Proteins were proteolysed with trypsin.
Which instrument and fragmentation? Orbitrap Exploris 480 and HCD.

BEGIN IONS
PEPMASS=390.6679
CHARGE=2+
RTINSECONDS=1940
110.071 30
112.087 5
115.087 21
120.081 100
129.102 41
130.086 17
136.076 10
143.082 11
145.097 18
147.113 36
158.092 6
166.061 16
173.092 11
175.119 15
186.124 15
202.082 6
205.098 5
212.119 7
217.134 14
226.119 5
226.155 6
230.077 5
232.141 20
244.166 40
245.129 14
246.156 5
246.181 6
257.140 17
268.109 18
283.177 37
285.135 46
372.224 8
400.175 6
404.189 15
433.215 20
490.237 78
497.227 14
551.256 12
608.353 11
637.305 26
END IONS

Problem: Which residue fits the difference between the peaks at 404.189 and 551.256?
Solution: It works out to 147.067, which fits phenylalanine (F) (residue mass 147.068).

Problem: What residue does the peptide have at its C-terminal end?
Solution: R (arginine).

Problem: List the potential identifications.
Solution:
* NDFGDGR [0.90]

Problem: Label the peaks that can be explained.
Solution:
- 112.087: imm. R-NH3
- 120.081: imm. F
- 158.092: y(1)-NH3
- 175.119: y(1)
- 202.082: a(2)
- 230.077: b(2)
- 232.141: y(2)
- 404.189: y(4)
- 551.256: y(5)